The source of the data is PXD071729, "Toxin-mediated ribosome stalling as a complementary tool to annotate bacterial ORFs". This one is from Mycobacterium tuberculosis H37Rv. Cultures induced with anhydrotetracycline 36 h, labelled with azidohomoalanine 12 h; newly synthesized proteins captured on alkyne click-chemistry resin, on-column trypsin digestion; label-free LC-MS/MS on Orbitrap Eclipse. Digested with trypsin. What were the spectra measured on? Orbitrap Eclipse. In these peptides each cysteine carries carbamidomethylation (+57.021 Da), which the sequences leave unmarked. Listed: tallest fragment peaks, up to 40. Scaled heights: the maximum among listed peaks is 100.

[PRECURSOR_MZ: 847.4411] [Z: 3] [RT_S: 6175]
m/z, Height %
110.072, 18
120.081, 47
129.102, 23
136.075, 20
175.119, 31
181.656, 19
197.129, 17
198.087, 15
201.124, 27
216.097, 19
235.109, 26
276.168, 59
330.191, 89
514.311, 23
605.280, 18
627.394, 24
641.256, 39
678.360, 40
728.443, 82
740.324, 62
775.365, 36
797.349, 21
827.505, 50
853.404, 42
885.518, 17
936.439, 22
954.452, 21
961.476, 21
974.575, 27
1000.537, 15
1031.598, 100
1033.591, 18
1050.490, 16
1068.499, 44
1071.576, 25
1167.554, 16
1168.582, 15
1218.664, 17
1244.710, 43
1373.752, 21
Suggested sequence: TGESHEVLTNVEGGVGFVTLNRPK
Estimated confidence: 99%
Mods: none; Molecular formula: C110H178N32O37; Precursor error: -0.6 ppm; Share of listed intensity explained: 64%; Bond coverage: 13 of 23; Taxon: Mycobacterium tuberculosis; Residues whose order the peaks leave open: T1-E6, G13-V15, N21-K24
Assignments:
| m/z | ion |
|---|---|
| 514.311 | y4+ |
| 627.394 | y5+ |
| 728.443 | y6+ |
| 827.505 | y7+ |
| 974.575 | y8+ |
| 1031.598 | y9+ |
| 1244.710 | y12+ |
| 1373.752 | y13+ |
| 641.256 | b6+ |
| 740.324 | b7+ |
| 853.404 | b8+ |
| 954.452 | b9+ |
| 1068.499 | b10+ |
| 1167.554 | b11+ |
| 129.102 | y1-H2O+ |
| 936.439 | b9-H2O+ |
| 1050.490 | b10-H2O+ |
| 775.365 | b16-NH3++ |
| 198.087 | TN-H2O internal |
| 201.124 | VT internal |
| 216.097 | TN internal |
| 110.072 | H immonium |
| 120.081 | F immonium |